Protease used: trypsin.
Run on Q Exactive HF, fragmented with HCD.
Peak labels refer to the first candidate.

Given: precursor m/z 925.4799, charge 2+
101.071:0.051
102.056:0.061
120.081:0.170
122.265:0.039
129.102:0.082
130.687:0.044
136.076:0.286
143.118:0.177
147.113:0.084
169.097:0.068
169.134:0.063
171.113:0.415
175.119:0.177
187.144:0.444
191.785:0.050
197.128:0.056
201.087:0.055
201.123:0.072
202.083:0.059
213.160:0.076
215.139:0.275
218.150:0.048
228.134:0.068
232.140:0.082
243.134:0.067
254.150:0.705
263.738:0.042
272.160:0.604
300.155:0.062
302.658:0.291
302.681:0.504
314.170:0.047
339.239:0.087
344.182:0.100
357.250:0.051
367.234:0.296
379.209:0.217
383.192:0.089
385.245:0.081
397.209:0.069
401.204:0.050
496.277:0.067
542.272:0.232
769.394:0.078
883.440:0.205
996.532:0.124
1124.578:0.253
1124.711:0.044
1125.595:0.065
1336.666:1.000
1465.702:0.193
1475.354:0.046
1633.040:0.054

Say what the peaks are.
* 175.12 = y1
* 232.14 = y2
* 379.21 = y3
* 542.27 = y4
* 769.39 = y6
* 883.44 = y7
* 996.53 = y8
* 1124.58 = y10
* 1336.67 = y12
* 1465.70 = y13
* 171.11 = b2
* 272.16 = b3
* 385.25 = b4
* 254.15 = b3-H2O
* 367.23 = b4-H2O
* 496.28 = b5-H2O
* 143.12 = a2
* 357.25 = a4
* 187.14 = int(TI-CO)
* 197.13 = int(TI-H2O)
* 201.12 = int(VT)
* 215.14 = int(TI)
* 228.13 = int(LN)
* 243.13 = int(IE)
* 344.18 = int(TIE)
* 102.06 = imm(E)
* 120.08 = imm(F)
* 136.08 = imm(Y)

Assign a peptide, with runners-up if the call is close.
1. AVTIEPDGALNNLYFGR (prob. 99%)

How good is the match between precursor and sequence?
The calculated m/z comes out at 925.4758, for an error of +4.4 ppm.